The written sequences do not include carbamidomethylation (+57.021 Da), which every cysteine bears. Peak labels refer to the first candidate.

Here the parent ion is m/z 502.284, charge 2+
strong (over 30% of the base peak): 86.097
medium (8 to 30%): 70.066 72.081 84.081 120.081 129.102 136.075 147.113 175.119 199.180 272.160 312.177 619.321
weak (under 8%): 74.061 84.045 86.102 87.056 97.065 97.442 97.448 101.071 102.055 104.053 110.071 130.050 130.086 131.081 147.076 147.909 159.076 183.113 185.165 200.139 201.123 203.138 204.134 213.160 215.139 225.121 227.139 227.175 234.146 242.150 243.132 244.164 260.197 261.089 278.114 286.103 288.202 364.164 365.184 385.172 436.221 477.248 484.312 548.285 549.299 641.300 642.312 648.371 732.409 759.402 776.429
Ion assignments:
| m/z | ion |
|---|---|
| 147.113 | y1 +K |
| 204.134 | y2 +G |
| 364.164 | y3 +C |
| 477.248 | y4 +L |
| 548.285 | y5 +A |
| 619.321 | y6 +A |
| 732.409 | y7 +I |
| 159.076 | b2 +SA |
| 272.160 | b3 +L |
| 129.102 | y1-H2O |
| 130.086 | y1-NH3 |
| 131.081 | a2 |
| 244.164 | a3 |
| 84.081 | imm(K-NH3) |
| 86.097 | imm(L/I) |
Assignment: SALIAALCGK, 99%
PTMs: only the fixed ones | Theoretical neutral mass: 1002.5532 Da | Intensity explained: 44% | Bonds covered: 8 of 9 | Protein: Immunity-related GTPase family Q protein (Irgq, Q8VIM9) | Protein positions: 21-30 | Taxon: Mus musculus

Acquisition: The sample derives from Mus musculus. For digestion, trypsin was used. Mass spectrometer Q Exactive Plus, fragmentation HCD.